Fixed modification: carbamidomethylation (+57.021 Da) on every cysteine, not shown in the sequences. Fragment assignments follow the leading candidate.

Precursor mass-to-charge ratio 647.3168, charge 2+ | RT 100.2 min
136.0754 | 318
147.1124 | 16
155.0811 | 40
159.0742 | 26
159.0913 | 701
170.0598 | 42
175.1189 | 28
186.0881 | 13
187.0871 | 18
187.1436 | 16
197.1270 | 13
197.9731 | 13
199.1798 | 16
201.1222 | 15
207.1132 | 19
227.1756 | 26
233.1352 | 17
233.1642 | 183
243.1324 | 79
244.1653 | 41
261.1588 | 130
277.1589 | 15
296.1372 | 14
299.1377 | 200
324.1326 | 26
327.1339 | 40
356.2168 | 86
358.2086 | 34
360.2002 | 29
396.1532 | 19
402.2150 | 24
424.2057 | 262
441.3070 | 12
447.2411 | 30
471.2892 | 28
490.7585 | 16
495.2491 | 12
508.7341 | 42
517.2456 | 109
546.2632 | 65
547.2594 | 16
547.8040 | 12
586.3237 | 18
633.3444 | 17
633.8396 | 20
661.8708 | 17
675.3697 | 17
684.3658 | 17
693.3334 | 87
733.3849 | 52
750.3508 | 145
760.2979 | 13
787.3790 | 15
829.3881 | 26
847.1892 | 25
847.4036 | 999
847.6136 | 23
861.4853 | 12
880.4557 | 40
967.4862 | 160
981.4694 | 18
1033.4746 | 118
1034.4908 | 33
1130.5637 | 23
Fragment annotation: 175.1189 is y_1 +R; 360.2002 is y_3 +NA; 546.2632 is y_5 +GE; 693.3334 is y_6 +F; 750.3508 is y_7 +G; 847.4036 is y_8 +P; 424.2057 is y_8^2+; 1033.4746 is y_9 +W; 517.2456 is y_9^2+; 261.1588 is b_2 +FL; 447.2411 is b_3 +W; 829.3881 is y_8-H2O; 508.7341 is y_9-NH3^2+; 233.1642 is a_2; 155.0811 is internal PG; 186.0881 is internal NA; 159.0913 is imm. W
Putative peptide: FLWPGFGENAR, 99%
Formula: C62H84N16O15; Calculated monoisotopic mass: 1292.6302 Da; Matched intensity: 63%; Bonds covered: 7 of 10; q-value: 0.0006; Measured neutral mass: 1292.619 Da; Stretches of unproven order: F1-L2, G7-E8, N9-A10

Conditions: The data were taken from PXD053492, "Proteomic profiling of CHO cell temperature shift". Origin (species): Cricetulus griseus. Sample conditions: strain: CHO-K1 (monoclonal antibody producing); material: cells; medium: SFM-II; treatment: temperature shift to 31 °C. Peptides were produced with trypsin as the protease. Instrument and fragmentation method: Orbitrap Eclipse, HCD.